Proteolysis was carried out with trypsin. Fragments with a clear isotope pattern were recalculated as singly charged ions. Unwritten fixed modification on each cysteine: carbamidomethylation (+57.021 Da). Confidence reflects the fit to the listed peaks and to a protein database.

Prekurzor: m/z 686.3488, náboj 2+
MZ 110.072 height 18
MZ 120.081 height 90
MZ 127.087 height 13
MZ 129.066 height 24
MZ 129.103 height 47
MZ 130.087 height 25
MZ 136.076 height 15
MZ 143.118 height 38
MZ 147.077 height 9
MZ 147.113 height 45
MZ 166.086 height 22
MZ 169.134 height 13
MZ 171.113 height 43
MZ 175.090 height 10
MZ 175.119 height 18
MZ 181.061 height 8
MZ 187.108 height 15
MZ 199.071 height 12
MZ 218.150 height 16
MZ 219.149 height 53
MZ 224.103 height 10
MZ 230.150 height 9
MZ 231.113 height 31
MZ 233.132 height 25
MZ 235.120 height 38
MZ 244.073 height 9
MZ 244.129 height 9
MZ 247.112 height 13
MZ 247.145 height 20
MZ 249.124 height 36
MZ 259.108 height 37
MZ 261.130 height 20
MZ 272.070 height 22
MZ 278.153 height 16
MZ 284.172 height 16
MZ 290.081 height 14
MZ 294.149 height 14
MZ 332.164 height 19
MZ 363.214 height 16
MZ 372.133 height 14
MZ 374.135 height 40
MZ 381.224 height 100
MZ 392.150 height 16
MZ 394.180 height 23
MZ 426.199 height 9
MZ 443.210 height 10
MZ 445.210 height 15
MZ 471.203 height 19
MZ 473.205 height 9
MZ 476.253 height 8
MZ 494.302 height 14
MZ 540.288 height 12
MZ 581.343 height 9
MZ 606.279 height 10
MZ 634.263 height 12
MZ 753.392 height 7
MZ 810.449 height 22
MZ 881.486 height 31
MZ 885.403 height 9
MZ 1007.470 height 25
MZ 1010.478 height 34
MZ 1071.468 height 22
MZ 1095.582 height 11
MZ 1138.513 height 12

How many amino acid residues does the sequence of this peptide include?
A total of 12 residues.

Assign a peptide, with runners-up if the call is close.
EFDVATQSLPHK (prob. 99%)

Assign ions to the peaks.
110.072 (imm. H) | 120.081 (imm. F) | 129.103 (y(1)-H2O+) | 130.087 (y(1)-NH3+) | 147.113 (y(1)+) | 249.124 (a(2)+) | 259.108 (b(2)-H2O+) | 284.172 (y(2)+) | 363.214 (y(3)-H2O+) | 374.135 (b(3)-H2O+) | 381.224 (y(3)+) | 392.150 (b(3)+) | 473.205 (b(4)-H2O+) | 581.343 (y(5)+) | 810.449 (y(7)+) | 881.486 (y(8)+) | 1095.582 (y(10)+)